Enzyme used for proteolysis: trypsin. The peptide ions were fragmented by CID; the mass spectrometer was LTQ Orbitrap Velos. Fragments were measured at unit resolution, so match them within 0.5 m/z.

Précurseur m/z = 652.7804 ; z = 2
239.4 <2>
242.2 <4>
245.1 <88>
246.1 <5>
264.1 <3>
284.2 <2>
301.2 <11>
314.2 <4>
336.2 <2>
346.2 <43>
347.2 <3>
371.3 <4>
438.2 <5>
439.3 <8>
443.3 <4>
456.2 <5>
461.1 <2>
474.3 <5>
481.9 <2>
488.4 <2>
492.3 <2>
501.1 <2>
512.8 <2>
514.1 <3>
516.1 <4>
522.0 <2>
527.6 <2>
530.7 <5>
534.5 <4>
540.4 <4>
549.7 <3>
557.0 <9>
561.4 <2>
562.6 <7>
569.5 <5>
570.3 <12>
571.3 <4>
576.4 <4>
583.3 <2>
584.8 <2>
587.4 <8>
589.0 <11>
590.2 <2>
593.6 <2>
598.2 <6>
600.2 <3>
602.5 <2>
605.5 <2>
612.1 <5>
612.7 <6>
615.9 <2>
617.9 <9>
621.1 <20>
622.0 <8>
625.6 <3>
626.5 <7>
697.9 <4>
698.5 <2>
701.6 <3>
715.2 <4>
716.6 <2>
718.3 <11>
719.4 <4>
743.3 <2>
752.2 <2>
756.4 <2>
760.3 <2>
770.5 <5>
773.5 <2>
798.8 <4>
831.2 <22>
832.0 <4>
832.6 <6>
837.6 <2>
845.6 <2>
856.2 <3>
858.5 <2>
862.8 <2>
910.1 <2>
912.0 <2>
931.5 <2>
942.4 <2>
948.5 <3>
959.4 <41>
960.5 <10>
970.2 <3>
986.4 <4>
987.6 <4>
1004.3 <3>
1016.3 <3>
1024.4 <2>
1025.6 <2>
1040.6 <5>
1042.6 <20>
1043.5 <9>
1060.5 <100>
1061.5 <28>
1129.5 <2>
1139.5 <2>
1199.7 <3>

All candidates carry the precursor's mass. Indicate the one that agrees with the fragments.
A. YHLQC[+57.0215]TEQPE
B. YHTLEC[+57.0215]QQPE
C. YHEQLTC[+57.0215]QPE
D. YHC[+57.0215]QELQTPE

It's D: YHC[+57.0215]QELQTPE. The b and y ions that match come to 6 for A, 7 for B, 7 for C and 15 for D.

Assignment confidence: very strong, 99%
Peak annotations:
  1060.5 b8
  245.1 y2
  346.2 y3
  959.4 b7
  1061.5 b8 M+1
  831.2 b6
  1042.6 b8-H2O
  570.3 y5-NH3 or b9-H2O++
  718.3 b5
  301.2 b2
  589.0 b4
  960.5 b7 M+1
  1043.5 b8-H2O M+1
  587.4 y5
  474.3 y4
  456.2 y4-H2O
  719.4 b5 M+1
  443.3 b3-H2O
  986.4 y8-H2O
  1139.5 b9-H2O